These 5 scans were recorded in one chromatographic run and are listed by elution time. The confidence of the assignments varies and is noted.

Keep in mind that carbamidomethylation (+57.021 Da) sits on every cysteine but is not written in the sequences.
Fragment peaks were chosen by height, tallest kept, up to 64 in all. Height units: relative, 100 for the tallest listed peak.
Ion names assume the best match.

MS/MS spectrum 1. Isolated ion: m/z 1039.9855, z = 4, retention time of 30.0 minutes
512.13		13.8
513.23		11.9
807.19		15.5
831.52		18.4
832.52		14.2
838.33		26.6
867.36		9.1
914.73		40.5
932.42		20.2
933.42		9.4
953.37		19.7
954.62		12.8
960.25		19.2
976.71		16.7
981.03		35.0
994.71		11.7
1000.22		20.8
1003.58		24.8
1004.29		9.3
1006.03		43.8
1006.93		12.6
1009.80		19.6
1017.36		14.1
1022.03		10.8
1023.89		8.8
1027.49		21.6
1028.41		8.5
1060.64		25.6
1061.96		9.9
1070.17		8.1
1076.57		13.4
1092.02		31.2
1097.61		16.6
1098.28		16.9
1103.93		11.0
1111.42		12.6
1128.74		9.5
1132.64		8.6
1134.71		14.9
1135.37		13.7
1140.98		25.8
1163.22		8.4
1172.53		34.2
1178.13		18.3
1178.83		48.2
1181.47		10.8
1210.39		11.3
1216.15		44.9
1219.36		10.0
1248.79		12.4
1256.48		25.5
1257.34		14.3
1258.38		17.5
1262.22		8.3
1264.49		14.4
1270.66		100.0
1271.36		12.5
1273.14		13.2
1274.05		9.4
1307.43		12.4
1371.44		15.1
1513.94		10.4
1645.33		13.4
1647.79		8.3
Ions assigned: 831.52 (y7+), 932.42 (y8+), 1060.64 (y9+), 807.19 (y14++), 1111.42 (y18++), 838.33 (y20+++), 1371.44 (y23++), 914.73 (y23+++), 1006.03 (y25+++), 1216.15 (y30+++), 1270.66 (y31+++), 512.13 (b4+), 867.36 (b7+), 1027.49 (b8+), 1273.14 (b20++), 1513.94 (b24++), 1181.47 (b29+++), 933.42 (y8+ 13C), 1028.41 (b8+ 13C)
Possible sequences:
#1 GYQYILECDHHGGDYKHWREWGTHAQTSQIQSIR (confidence 99%)
Modified residues: only the fixed ones
Chemical formula: C183H262N56O55S
Calculated monoisotopic mass: 4155.9147 Da
Mass error: -0.4 ppm
From protein: Beta-crystallin A3 (Cryba1, P14881)

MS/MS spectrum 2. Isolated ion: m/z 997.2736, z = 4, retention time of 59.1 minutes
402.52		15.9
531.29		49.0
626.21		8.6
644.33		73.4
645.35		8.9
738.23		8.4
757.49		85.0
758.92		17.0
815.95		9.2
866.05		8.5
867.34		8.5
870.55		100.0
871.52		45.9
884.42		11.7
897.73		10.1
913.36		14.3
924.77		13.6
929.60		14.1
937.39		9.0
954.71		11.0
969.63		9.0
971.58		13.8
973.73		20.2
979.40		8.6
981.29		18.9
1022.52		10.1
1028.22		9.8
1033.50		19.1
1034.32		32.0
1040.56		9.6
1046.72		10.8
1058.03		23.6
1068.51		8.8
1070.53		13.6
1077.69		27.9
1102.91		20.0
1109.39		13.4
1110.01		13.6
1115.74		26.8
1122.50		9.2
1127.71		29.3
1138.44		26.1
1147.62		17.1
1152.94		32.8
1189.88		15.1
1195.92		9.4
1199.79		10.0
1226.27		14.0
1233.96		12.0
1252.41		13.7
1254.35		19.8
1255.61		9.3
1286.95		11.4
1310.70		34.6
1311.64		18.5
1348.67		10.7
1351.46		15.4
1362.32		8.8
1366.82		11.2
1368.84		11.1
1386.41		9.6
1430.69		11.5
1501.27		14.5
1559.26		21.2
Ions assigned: 531.29 (y4+), 644.33 (y5+), 757.49 (y6+), 870.55 (y7+), 969.63 (y8+), 1127.71 (y10+), 1366.82 (y13+), 1199.79 (y23++), 973.73 (b9+), 981.29 (b18++), 1102.91 (b20++), 1138.44 (b21++), 1310.70 (b24++), 1430.69 (b27++), 1559.26 (b30++), 1152.94 (b33+++), 1233.96 (b35+++), 645.35 (y5+ 13C), 871.52 (y7+ 13C)
Possible sequences:
#1 SLLGKDVLFLKDCVGSEVENACANPAAGTVILLENLR (confidence 90%)
Modified residues: only the fixed ones
Chemical formula: C173H289N47O56S2
Calculated monoisotopic mass: 3985.0653 Da
Mass error: +0.0 ppm
From protein: Phosphoglycerate kinase 1 (Pgk1, P16617)

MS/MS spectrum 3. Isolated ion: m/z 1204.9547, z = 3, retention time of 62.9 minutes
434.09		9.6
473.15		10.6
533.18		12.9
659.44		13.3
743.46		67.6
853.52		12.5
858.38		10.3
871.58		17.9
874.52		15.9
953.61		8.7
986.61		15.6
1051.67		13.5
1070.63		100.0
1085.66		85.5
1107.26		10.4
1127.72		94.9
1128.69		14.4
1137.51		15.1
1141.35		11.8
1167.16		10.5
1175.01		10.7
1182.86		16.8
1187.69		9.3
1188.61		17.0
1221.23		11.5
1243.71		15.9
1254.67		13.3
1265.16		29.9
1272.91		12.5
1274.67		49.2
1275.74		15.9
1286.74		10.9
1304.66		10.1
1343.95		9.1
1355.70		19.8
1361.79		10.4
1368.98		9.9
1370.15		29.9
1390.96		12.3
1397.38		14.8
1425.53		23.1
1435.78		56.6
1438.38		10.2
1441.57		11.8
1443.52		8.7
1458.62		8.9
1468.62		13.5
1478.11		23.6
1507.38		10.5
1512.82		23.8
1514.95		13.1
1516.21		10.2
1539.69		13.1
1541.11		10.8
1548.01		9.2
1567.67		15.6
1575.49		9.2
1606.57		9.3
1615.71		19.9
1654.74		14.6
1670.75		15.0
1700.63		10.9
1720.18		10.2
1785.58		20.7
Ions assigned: 533.18 (y4+), 743.46 (y6+), 874.52 (y7+), 1070.63 (y9+), 1127.72 (y10+), 1274.67 (y11+), 1478.11 (y26++), 659.44 (b6+), 871.58 (b8+), 986.61 (b9+), 1085.66 (b10+), 1512.82 (b14+), 1243.71 (b22++), 1370.15 (b25++), 1435.78 (b26++), 1541.11 (b28++), 1720.18 (b31++), 853.52 (b8-H2O+), 1128.69 (y10+ 13C), 1275.74 (y11+ 13C)
Possible sequences:
#1 YIAPTILVDVDPQSPVMQEEIFGPVMPIVCVR (confidence 90%)
Modified residues: only the fixed ones
Chemical formula: C164H262N38O47S3
Calculated monoisotopic mass: 3611.8442 Da
Mass error: -0.5 ppm
From protein: Aldehyde dehydrogenase, dimeric NADP-preferring (Aldh3a1, P11883)

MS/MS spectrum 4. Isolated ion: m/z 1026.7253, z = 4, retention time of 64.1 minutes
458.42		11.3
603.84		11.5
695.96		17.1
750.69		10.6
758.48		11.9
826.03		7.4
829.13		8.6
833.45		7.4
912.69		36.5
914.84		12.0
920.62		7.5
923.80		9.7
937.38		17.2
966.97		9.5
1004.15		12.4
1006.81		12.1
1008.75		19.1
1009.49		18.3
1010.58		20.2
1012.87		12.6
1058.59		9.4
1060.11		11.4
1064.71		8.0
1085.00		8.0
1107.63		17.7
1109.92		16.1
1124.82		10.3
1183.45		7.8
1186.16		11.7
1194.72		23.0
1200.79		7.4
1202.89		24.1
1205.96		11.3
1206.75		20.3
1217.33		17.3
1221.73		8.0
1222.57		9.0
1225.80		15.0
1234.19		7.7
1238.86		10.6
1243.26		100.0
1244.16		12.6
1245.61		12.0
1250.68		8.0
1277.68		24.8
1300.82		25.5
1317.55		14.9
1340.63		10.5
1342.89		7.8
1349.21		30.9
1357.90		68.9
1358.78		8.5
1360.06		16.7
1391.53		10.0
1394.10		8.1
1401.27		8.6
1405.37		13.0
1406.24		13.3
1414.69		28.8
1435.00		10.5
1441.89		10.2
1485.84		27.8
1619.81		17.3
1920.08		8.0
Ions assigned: 1194.72 (y19++), 1243.26 (y20++), 829.13 (y20+++), 1300.82 (y21++), 1357.90 (y22++), 966.97 (y24+++), 1107.63 (b10+), 1206.75 (b11+), 603.84 (b11++), 1277.68 (b12+), 695.96 (b13++), 1619.81 (b15+), 1234.19 (y20-H2O++), 1405.37 (y23-H2O++), 923.80 (b17-H2O++)
Possible sequences:
#1 AAFSCDKVDIVAINDPFIDLNYM[+15.9949]VYMFQYDSTHGK (confidence 45%)
#2 AAFSCDKVDIVAINDPFIDLNYMVYM[+15.9949]FQYDSTHGK (confidence 40%)

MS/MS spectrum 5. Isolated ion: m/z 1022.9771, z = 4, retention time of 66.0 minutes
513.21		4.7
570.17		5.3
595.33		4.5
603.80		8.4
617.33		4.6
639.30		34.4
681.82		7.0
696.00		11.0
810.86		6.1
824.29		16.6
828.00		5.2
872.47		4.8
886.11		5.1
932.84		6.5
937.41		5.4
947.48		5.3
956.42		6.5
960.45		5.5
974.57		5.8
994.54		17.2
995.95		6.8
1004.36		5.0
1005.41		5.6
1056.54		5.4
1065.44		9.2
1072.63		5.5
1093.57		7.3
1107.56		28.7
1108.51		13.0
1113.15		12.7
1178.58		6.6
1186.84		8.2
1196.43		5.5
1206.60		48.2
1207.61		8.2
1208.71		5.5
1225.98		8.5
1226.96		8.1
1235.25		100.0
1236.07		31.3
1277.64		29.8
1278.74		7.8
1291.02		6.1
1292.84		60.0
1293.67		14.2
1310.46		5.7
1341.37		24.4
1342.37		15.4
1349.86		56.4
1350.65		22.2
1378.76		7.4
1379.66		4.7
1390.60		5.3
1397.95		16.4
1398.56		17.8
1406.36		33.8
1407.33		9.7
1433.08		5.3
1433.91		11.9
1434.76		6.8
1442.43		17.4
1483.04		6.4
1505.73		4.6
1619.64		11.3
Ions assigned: 1186.84 (y19++), 1235.25 (y20++), 824.29 (y20+++), 1292.84 (y21++), 1349.86 (y22++), 1406.36 (y23++), 1442.43 (y24++), 994.54 (b9+), 1107.56 (b10+), 1206.60 (b11+), 603.80 (b11++), 1277.64 (b12+), 639.30 (b12++), 1390.60 (b13+), 696.00 (b13++), 1065.44 (y9-NH3+), 1196.43 (y10-NH3+), 1108.51 (b10+ 13C), 1207.61 (b11+ 13C), 1278.74 (b12+ 13C)
Possible sequences:
#1 AAFSCDKVDIVAINDPFINVNYM[+15.9949]VYMFQYDSTHGK (confidence 45%)
#2 AAFSCDKVDIVAINDPFINVNYMVYM[+15.9949]FQYDSTHGK (confidence 30%)
#3 AAFSCDKVDIVAINDPFIDLNYMVYMFQYDSTHGK at M+1 (confidence 10%)

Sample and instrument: Sample species: Rattus norvegicus. The sample: strain: Brown Norway; material: retina. Protease used: trypsin. Recorded on LTQ Orbitrap Velos. Low-resolution MS/MS; allow 0.5 m/z on fragment masses.